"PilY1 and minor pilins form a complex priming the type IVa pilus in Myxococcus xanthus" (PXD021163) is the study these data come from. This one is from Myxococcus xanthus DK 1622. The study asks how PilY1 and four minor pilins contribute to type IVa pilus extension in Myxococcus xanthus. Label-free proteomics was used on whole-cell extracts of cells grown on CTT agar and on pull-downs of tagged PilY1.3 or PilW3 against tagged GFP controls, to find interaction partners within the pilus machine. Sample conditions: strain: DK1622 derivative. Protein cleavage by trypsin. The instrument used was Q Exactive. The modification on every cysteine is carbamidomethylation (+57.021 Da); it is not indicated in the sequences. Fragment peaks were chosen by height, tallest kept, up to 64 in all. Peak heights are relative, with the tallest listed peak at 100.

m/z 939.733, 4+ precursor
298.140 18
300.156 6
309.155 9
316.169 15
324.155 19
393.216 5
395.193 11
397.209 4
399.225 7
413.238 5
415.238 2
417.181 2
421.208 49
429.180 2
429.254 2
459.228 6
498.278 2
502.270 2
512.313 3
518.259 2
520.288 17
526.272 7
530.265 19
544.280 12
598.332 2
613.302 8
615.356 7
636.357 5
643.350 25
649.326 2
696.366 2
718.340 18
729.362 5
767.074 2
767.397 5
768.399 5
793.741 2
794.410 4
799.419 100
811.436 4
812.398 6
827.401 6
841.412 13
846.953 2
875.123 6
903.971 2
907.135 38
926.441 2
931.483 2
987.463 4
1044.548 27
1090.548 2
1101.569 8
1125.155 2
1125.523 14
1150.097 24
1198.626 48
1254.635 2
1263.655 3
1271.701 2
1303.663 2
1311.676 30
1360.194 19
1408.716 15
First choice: MLALDVPAEPPPEPPNPLAVRPLTDAQNYEPFTR
ID confidence: 0.99
Mods: none
Formula: C170H263N43O51S
Intensity explained: 79%
Backbone bonds with an ion: 18 of 33
Protein: TolB protein protein (MXAN_2422, Q1D9N1)
Organism: Myxococcus xanthus
Residues the ladder does not order: M1-A3, P7-A8, P12-E13, P17-A19, V20-D25, A26-Q27, P31-R34
Fragment annotation:
298.14  int PAE
300.16  int ALD
309.16  int PPN
316.17  b3
324.16  int EPP
395.19  int PAEP
397.21  int VPAE
399.23  int ALDV
413.24  int LALD
421.21  int EPPP
429.25  b4
518.26  int PPPEP
520.29  y4
526.27  b5-18
544.28  b5
615.36  a6
643.35  b6
649.33  y5
767.07  y20^3+
799.42  y21^3+
811.44  b8
812.40  y6
903.97  y15^2+
907.14  y24^3+
926.44  y7
1044.55  y18^2+
1101.57  y19^2+
1125.52  y9
1150.10  y20^2+
1198.63  y21^2+
1254.64  y22-17^2+
1311.68  y23^2+
1360.19  y24^2+
1408.72  y25^2+